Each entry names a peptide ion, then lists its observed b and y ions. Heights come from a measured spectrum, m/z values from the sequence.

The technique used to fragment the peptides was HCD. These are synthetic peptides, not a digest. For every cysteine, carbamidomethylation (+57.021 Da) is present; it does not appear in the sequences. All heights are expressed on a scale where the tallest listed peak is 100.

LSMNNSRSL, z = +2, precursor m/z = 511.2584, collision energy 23
132.102	4	y1
201.123	54	b2
219.134	15	y2
332.164	2	b3
345.680	3	y6^2
375.235	9	y3
402.195	7	b7^2
411.200	79	y7^2
445.711	12	b8^2
446.207	17	b4
454.716	29	y8^2
462.267	28	y4
560.250	5	b5
576.310	37	y5
690.353	90	y6
803.383	12	b7
821.393	100	y7
890.415	11	b8
908.425	95	y8

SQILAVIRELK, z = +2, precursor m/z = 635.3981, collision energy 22
147.113	19	y1
216.098	100	b2
260.197	73	y2
329.182	70	b3
442.266	27	b4
471.311	5	y8^2
505.803	10	b9^2
513.303	16	b5
527.853	46	y9^2
545.341	15	y4
591.882	6	y10^2
612.372	9	b6
658.425	24	y5
757.493	45	y6
828.530	76	y7
941.614	76	y8
1010.599	72	b9
1054.698	42	y9
1123.683	32	b10

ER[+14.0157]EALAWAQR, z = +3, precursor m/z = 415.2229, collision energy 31
175.119	24	y1
280.651	5	y4^2
300.167	3	b2
303.178	21	y2
374.215	100	y3
429.209	16	b3
500.246	59	b4
560.294	78	y4
613.330	59	b5
631.331	41	y5
684.367	53	b6
744.415	1	y6
870.447	2	b7

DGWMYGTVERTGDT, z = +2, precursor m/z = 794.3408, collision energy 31
120.066	5	y1
173.056	2	b2
235.092	4	y2
359.135	100	b3
490.175	15	b4
549.263	14	y5
653.239	5	b5
678.305	20	y6
777.374	20	y7
878.421	17	y8
935.443	92	y9
1098.506	78	y10
1195.520	4	b10
1229.547	35	y11

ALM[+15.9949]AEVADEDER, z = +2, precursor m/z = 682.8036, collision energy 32
175.119	8	y1
185.128	23	b2
304.162	46	y2
332.164	40	b3
403.201	13	b4
532.244	16	b5
548.231	21	y4
590.743	8	y10^2
631.312	3	b6
663.258	32	y5
734.295	86	y6
833.364	81	y7
962.406	56	y8
1033.443	100	y9
1180.479	14	y10

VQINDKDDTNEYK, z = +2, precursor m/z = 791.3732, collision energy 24
147.113	25	y1
228.134	84	b2
310.176	65	y2
341.218	13	b3
570.288	22	b5
621.268	7	y10^2
636.789	20	b11^2
654.309	40	y5
677.810	100	y11^2
741.839	38	y12^2
769.336	24	y6
813.410	21	b7
884.363	28	y7
928.437	25	b8
1012.458	32	y8
1127.485	9	y9
1241.528	53	y10
1272.570	24	b11
1354.612	46	y11

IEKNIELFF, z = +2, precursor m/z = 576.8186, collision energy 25
166.086	58	y1
243.134	21	b2
313.155	86	y2
364.203	4	b6^2
371.229	2	b3
420.745	14	b7^2
426.239	6	y3
485.272	10	b4
494.279	17	b8^2
520.277	2	y8^2
555.281	5	y4
598.356	31	b5
727.398	28	b6
840.483	100	b7
910.503	30	y7
987.551	45	b8
1039.546	15	y8

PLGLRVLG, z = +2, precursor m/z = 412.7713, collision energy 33
211.144	6	b2
268.166	2	b3
269.179	3	b5^2
318.713	2	b6^2
444.293	3	y4
537.351	2	b5
557.377	4	y5
614.398	100	y6
636.419	1	b6
727.482	76	y7

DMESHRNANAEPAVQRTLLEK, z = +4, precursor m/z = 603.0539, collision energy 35
147.113	100	y1
247.075	27	b2
276.155	21	y2
376.117	9	b3
378.658	4	b6^2
385.568	2	y10^3
389.239	6	y3
435.680	11	b7^2
444.269	3	y7^2
471.198	11	b8^2
493.803	4	y8^2
528.220	28	b9^2
529.322	4	y9^2
563.738	20	b10^2
577.848	65	y10^2
628.260	32	b11^2
642.370	8	y11^2
649.689	10	y17^3
674.325	6	b18^3
677.888	4	y12^2
678.699	24	y18^3
712.020	7	b19^3
721.714	28	y19^3
759.472	4	y6
887.531	7	y7
986.599	6	y8
1057.636	5	y9
1154.689	15	y10

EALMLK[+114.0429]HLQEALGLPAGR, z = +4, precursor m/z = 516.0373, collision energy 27
175.119	2	y1
200.619	64	y4^2
201.087	6	b2
232.140	3	y2
257.161	1	y5^2
303.178	15	y3
314.171	6	b3
400.230	100	y4
445.212	3	b4
513.314	1	y5
558.296	2	b5
570.336	8	y6
589.821	2	b9^2
654.342	2	b10^2
683.420	2	y7
746.403	3	b12^2
752.423	5	y13^2
774.914	22	b13^2
808.965	2	y14^2
831.456	3	b14^2
1178.635	2	b9

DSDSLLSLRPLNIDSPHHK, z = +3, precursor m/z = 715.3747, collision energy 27
147.113	2	y1
203.066	12	b2
284.172	4	y2
318.093	8	b3
405.125	15	b4
417.217	1	y7^2
421.231	1	y3
474.238	1	y8^2
494.259	2	b9^2
518.209	11	b5
518.283	2	y4
579.307	3	y10^2
605.315	9	y5
631.293	7	b6
657.357	13	y11^2
713.899	25	y12^2
718.325	2	b7
720.342	5	y6
757.415	84	y13^2
813.957	100	y14^2
833.426	2	y7
870.499	22	y15^2
914.015	20	y16^2
930.976	2	b17^2
947.469	4	y8
971.529	20	y17^2
987.511	3	b9
1157.606	5	y10
1311.690	1	b12